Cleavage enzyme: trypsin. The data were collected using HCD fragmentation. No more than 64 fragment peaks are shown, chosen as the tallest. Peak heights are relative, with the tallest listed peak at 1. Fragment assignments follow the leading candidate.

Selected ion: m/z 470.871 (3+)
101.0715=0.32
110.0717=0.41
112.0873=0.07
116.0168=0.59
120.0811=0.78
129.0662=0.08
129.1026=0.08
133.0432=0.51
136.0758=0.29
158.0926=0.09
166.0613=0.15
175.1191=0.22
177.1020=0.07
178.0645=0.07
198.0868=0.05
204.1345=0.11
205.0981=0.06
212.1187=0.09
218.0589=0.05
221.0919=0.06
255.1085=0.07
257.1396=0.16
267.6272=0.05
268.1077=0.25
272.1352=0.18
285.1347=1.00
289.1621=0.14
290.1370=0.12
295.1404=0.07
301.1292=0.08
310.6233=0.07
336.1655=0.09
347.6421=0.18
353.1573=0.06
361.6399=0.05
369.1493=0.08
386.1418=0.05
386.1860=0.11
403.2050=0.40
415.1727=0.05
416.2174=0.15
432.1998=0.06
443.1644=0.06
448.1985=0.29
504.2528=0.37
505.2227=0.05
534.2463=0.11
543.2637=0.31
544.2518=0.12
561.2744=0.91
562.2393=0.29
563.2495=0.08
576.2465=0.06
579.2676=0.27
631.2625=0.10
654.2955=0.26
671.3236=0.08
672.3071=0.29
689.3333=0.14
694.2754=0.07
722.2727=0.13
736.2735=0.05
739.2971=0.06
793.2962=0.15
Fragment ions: 175.1191 (y1) | 289.1621 (y2) | 403.2050 (y3) | 504.2528 (y4) | 561.2744 (y5) | 689.3333 (y6) | 285.1347 (b2) | 448.1985 (b3) | 505.2227 (b4) | 562.2393 (b5) | 722.2727 (b6) | 361.6399 (b6++) | 158.0926 (y1-NH3) | 272.1352 (y2-NH3) | 543.2637 (y5-H2O) | 544.2518 (y5-NH3) | 671.3236 (y6-H2O) | 672.3071 (y6-NH3) | 336.1655 (y6-H2O++) | 257.1396 (a2) | 534.2463 (a5) | 694.2754 (a6) | 218.0589 (internal-GC[Carbamidomethyl]) | 221.0919 (internal-YG) | 301.1292 (internal-HY) | 415.1727 (internal-HYGG) | 101.0715 (immonium Q) | 110.0717 (immonium H) | 112.0873 (immonium R-NH3) | 120.0811 (immonium F) | 133.0432 (immonium C(cam)) | 136.0758 (immonium Y)
Sequence: FHYGGC[Carbamidomethyl]QGTNNR, 0.99
PTMs: carbamidomethylation on C6
Calculated monoisotopic mass: 1409.5895 Da
Matched intensity: 68%
Bonds covered: 10 of 11
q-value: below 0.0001
Measured neutral mass: 1409.591 Da
Order not shown by the fragments: F1-H2
Looks chimeric with: FGC[Carbamidomethyl]C[Carbamidomethyl]PDGK, charge 2, m/z 470.69; its peaks: 204.1345 (y2) | 205.0981 (b2) | 416.2174 (y4) | 576.2465 (y5) | 736.2735 (y6) | 793.2962 (y7)